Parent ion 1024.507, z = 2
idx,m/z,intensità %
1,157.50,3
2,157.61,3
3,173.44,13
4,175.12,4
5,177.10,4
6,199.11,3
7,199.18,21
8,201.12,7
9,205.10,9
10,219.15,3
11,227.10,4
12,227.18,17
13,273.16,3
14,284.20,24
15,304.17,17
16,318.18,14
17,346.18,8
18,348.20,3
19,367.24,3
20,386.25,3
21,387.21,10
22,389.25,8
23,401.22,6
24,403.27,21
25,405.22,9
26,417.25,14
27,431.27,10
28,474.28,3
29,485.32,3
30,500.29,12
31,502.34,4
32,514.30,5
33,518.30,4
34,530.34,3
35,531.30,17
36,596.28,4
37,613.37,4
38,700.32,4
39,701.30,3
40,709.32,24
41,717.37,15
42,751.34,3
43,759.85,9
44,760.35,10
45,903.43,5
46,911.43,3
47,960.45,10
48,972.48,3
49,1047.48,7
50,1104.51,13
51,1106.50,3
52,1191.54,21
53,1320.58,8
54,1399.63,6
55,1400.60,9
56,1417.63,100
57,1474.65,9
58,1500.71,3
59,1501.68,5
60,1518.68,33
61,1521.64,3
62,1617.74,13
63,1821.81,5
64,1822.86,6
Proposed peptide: IIGFVTPESGSGGEGEGKGNR
Match confidence: 99%
Runners-up: none
Chemical formula: C86H138N26O32; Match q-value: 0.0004; Protein match: YARHG domain-containing protein (HMPREF0397_1238, D5RDF3); Stretches of unproven order: G13-E14, G15-E16, G19-N20
Peaks accounted for:
| m/z | ion |
|---|---|
| 175.12 | y1 |
| 177.10 | GF-CO internal |
| 199.11 | TP internal |
| 199.18 | a2 |
| 201.12 | VT internal |
| 205.10 | GF internal |
| 227.10 | PE internal |
| 227.18 | b2 |
| 284.20 | b3 |
| 304.17 | GFV internal |
| 318.18 | IGF internal |
| 346.18 | y3 |
| 348.20 | FVT internal |
| 403.27 | a4 |
| 405.22 | GFVT internal |
| 417.25 | IGFV internal |
| 431.27 | b4 |
| 474.28 | y4 |
| 502.34 | a5 |
| 530.34 | b5 |
| 531.30 | y5 |
| 596.28 | y13^2+ |
| 613.37 | b6-H2O |
| 700.32 | y15-H2O^2+ |
| 709.32 | y15^2+ |
| 717.37 | y7 |
| 751.34 | y16-NH3^2+ |
| 759.85 | y16^2+ |
| 760.35 | y16^2+ M+1 |
| 903.43 | y9 |
| 911.43 | y19^2+ |
| 960.45 | y10 |
| 1047.48 | y11 |
| 1104.51 | y12 |
| 1191.54 | y13 |
| 1320.58 | y14 |
| 1399.63 | y15-H2O |
| 1400.60 | y15-NH3 |
| 1417.63 | y15 |
| 1501.68 | y16-NH3 |
| 1518.68 | y16 |
| 1617.74 | y17 |
| 1821.81 | y19 |

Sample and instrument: This sample is of Fusobacterium nucleatum subsp. nucleatum ATCC 23726 origin. Experimental condition: strain: ATCC 23726. The protease here was trypsin. Note that the data were acquired on Orbitrap Fusion with HCD fragmentation.